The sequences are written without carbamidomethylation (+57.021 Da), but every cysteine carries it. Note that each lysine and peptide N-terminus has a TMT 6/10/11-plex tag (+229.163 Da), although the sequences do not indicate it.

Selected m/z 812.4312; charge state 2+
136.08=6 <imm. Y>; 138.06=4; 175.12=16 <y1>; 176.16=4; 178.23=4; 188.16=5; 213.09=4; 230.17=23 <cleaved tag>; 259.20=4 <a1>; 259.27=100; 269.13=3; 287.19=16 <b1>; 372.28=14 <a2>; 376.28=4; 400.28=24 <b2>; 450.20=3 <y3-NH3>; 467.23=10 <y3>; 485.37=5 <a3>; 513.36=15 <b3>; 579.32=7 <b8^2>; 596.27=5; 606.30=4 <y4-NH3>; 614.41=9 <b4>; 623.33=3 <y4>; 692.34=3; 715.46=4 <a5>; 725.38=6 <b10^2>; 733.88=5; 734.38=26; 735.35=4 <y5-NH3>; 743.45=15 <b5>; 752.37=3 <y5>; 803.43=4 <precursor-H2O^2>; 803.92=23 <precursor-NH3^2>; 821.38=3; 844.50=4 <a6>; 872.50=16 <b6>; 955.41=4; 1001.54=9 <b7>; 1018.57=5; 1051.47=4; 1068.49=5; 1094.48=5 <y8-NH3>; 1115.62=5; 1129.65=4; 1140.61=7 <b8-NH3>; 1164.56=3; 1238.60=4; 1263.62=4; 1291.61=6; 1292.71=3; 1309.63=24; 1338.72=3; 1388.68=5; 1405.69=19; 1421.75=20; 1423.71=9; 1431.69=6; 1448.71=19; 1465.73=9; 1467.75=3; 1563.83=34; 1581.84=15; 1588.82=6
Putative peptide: GLITEEERYER
Estimated confidence: 99%
PTMs: only the fixed ones
Elemental formula: C67[13C]4H115N18[15N]O24
Calculated monoisotopic mass: 1622.8467 Da
Mass error: +0.7 ppm
Matched intensity: 40%
Bond coverage: 9 of 10
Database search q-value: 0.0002
From protein: DNA-directed RNA polymerase subunit beta' (rpoC, P37871)
Residues the ladder does not order: Y9-E10

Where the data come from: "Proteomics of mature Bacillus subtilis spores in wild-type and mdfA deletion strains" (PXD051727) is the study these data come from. Taxonomy: Bacillus subtilis PY79. Sample conditions: strain: PY79; material: mature spores; extract: high pH reversed-phase peptide fraction; fraction: 1. Digestion enzyme: trypsin. What were the spectra measured on? Orbitrap Fusion.